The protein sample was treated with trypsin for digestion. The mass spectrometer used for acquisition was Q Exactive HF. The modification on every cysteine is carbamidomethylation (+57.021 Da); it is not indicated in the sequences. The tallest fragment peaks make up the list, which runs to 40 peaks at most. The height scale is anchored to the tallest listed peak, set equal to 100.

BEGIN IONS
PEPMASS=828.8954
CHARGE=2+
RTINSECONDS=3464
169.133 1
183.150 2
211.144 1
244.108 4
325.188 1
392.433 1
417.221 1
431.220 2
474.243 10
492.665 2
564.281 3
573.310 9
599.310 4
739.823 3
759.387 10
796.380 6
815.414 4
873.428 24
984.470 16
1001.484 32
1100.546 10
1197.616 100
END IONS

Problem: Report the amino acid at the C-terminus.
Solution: Arginine, R.

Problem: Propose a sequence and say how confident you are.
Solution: GWTDPVQNWVGQNR - very high

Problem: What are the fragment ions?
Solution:
y3+ 417.221
y4+ 474.243
y5+ 573.310
y6+ 759.387
y7+ 873.428
y8+ 1001.484
y9+ 1100.546
y10+ 1197.616
y10++ 599.310
b2+ 244.108
y8-NH3+ 984.470
int. PVQ 325.188